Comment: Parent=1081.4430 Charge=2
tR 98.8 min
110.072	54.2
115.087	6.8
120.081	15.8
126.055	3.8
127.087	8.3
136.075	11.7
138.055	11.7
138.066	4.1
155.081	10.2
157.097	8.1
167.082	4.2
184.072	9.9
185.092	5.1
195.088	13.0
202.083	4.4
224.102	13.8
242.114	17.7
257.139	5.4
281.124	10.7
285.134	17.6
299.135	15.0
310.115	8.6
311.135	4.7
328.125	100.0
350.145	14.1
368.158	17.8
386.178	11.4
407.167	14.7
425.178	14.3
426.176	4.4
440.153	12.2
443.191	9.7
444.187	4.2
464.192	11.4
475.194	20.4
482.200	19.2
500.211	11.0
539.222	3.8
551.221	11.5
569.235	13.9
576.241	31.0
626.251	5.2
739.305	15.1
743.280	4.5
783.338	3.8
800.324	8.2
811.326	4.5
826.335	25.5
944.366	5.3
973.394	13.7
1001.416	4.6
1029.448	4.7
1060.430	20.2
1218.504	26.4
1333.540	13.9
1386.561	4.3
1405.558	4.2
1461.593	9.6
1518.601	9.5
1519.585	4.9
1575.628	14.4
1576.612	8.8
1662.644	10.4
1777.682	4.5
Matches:
  GSGPSGGSGGGAN[Deamidated]GTSFSYTFHGD: 0.99
Modified residues: deamidation on N13
Intensity explained: 80%
Organism: Homo sapiens
Residues the ladder does not order: G1-G3, S5-G6, G11-A12, G14-T15, H22-D24
Identified fragments: 328.125 is y3 | 110.072 is immonium H | 576.241 is y5 | 1218.504 is y11 | 826.335 is y7 | 475.194 is y4 | 1060.430 is y9 | 482.200 is b7-H2O | 368.158 is b5-H2O | 242.114 is internal SGP | 285.134 is internal FH | 120.081 is immonium F | 739.305 is y6 | 299.135 is b4 | 1575.628 is y16 | 425.178 is b6-H2O | 1333.540 is y12 | 569.235 is b8-H2O | 224.102 is internal SGP-H2O | 973.394 is y8 | 195.088 is internal HG | 136.075 is immonium Y | 500.211 is b7 | 281.124 is b4-H2O | 1662.644 is y17 | 155.081 is internal GP | 184.072 is b3-H2O | 443.191 is b6 | 1461.593 is y14 | 1518.601 is y15 | 310.115 is y3-H2O | 127.087 is internal GP-CO | 157.097 is internal PS-CO | 257.139 is internal FH-CO | 944.366 is b13 | 626.251 is b9-H2O | 185.092 is internal PS | 811.326 is b12-H2O | 202.083 is b3 | 1386.561 is y13-H2O | 167.082 is internal PS-H2O | 1405.558 is b18-H2O

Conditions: organism=Homo sapiens. Recorded for this sample: material: breast tumour tissue (FFPE) spiked with super-SILAC mix. Fragmentation method: HCD.